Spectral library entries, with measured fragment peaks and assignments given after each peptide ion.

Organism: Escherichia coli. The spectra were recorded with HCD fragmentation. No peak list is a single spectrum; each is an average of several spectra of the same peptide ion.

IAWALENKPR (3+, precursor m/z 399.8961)
84.045: 34 [immonium E-H2O]
84.081: 85 [immonium K-NH3]
86.097: 999 [immonium L/I]
99.056: 65
102.055: 38 [immonium E]
110.072: 55
120.081: 107
129.102: 176
130.065: 112
130.086: 37
132.081: 111
136.076: 20
141.102: 23
143.118: 160
147.113: 64
157.133: 301 [a2]
158.060: 35
158.096: 39
159.092: 279 [immonium W]
170.060: 73
171.113: 82
175.119: 98 [y1]
183.149: 28
185.128: 134 [b2]
185.165: 20
186.123: 42
187.086: 116
187.144: 35
200.139: 34
204.134: 91
212.103: 29
213.103: 33
215.139: 29
226.118: 28
230.129: 176
241.097: 32
251.150: 35
259.127: 23
272.171: 125 [y2]
288.203: 51
313.174: 24 [y5-H2O^2]
322.181: 21 [y5^2]
329.160: 58 [internal-AWA]
351.203: 81
378.722: 67 [y6^2]
414.240: 111 [y7^2]
417.246: 30
484.768: 22
485.270: 28 [internal-LENK]
497.282: 19 [y4-NH3]
498.274: 50 [y8-H2O^2]
498.766: 54 [y8-NH3^2]
507.280: 77 [y8^2]
514.310: 130 [y4]
518.292: 98
542.799: 66 [y9^2]
609.302: 33
627.317: 72
643.352: 180 [y5]
698.349: 127
756.435: 224 [y6]
810.447: 26 [y7-NH3]
827.472: 308 [y7]
839.472: 19
Probability: 0.99

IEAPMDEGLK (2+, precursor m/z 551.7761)
84.045: 52 [immonium E-H2O]
84.081: 77 [immonium K-NH3]
86.097: 999 [immonium L/I]
101.071: 50
102.055: 90 [immonium E]
104.053: 39 [immonium M]
110.072: 127
112.087: 33
115.087: 29
116.071: 24
120.081: 106
129.066: 35
129.102: 186 [y1-H2O]
130.086: 66 [y1-NH3]
136.076: 107
141.102: 93 [internal-AP-CO]
143.118: 37 [internal-GL-CO]
147.113: 124 [y1]
155.082: 25
157.134: 122
158.092: 84
169.097: 40 [internal-AP]
171.113: 25 [internal-GL]
173.092: 33 [internal-EA-CO]
173.129: 24
175.119: 155
183.113: 36
185.129: 182
185.165: 82
197.128: 55
201.087: 53 [internal-EA]
201.106: 39
201.123: 51
215.139: 534 [a2]
243.134: 535 [b2]
260.197: 34 [y2]
302.098: 46 [internal-DEG]
314.171: 122 [b3]
317.218: 83 [y3]
344.127: 99 [internal-PMD]
395.194: 148 [y7^2]
428.251: 38 [y4-H2O]
446.261: 100 [y4]
473.170: 45 [internal-PMDE]
530.192: 47 [internal-PMDEG]
561.288: 90 [y5]
615.280: 59
643.276: 31 [internal-PMDEGL]
686.316: 32
692.328: 91 [y6]
789.380: 274 [y7]
860.418: 214 [y8]
971.450: 25 [y9-H2O]
989.460: 55 [y9]
Probability: 0.99

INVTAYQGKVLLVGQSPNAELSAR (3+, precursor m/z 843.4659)
101.071: 79 [immonium Q]
129.102: 115
136.076: 167 [immonium Y]
147.113: 85
175.119: 122 [y1]
186.123: 85 [internal-GK]
223.108: 190
228.135: 663 [b2]
251.102: 184
327.203: 164 [b3]
333.188: 107 [y3]
403.230: 163
429.227: 256 [y8^2]
446.271: 108 [y4]
472.743: 102 [y9^2]
499.287: 81 [b5]
511.359: 78
516.220: 78
516.311: 94
537.798: 92 [b10^2]
575.312: 92 [y5]
594.340: 85 [b11^2]
646.344: 108 [y6]
663.381: 178
664.363: 83
730.312: 105
744.331: 221
760.397: 121 [y7]
779.365: 134
790.407: 78 [b7]
791.433: 141
802.480: 83
815.405: 153
825.392: 98
826.414: 274
857.447: 999 [y8]
878.436: 333
920.473: 84
944.479: 534 [y9]
957.424: 82
975.531: 86 [b9]
984.510: 118
991.512: 119
1000.441: 123
1000.942: 209
1015.549: 85 [y19^2]
1034.527: 91
1051.571: 92
1072.536: 204 [y10]
1074.592: 230 [b10]
1075.573: 140
1081.969: 171
1082.479: 342
1091.538: 133
1101.591: 134 [y21^2]
1112.533: 99 [y11-NH3]
1120.554: 92
1129.560: 816 [y11]
1139.015: 132
1151.625: 118
1187.680: 176 [b11]
1228.627: 253 [y12]
1300.753: 116 [b12]
1341.712: 90 [y13]
Probability: 0.99

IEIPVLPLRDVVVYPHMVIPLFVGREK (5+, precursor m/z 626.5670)
215.139: 568 [a2]
235.120: 70 [internal-PH]
243.134: 999 [b2]
294.677: 36 [y5^2]
352.189: 52
356.219: 61 [b3]
368.213: 50 [y6^2]
445.778: 32
465.228: 45 [internal-PHMV]
473.280: 151 [y8^2]
486.627: 53
489.279: 189 [y4]
495.312: 56
495.958: 209
508.292: 41 [y13^3]
530.313: 32
539.638: 170
544.846: 65
555.527: 48 [y24^5]
555.726: 68 [y24^5 13C]
555.926: 52 [y24^5 13C2]
563.330: 39
572.661: 203
588.347: 217 [y5]
588.832: 67
601.025: 29
610.356: 115
645.375: 93
654.347: 55
677.391: 57
694.156: 147
694.655: 152
694.906: 105
703.885: 85
710.893: 61
713.406: 43 [y12^2]
717.407: 51 [y6-H2O]
729.435: 30
732.445: 54
735.415: 302 [y6]
743.434: 116
746.429: 33
760.427: 172
763.926: 45
808.953: 101
816.970: 63
817.464: 106
822.137: 105 [y21^3]
848.500: 75 [y7]
858.488: 190
866.503: 41
892.850: 81 [y23^3]
915.030: 236
925.207: 92 [y24^3]
945.552: 786 [y8]
971.571: 30
989.617: 61
1020.100: 50
1055.626: 43
1058.636: 144 [y9]
1088.684: 106
1157.706: 118 [y10]
1252.749: 80
1288.746: 77 [y11]
Probability: 0.99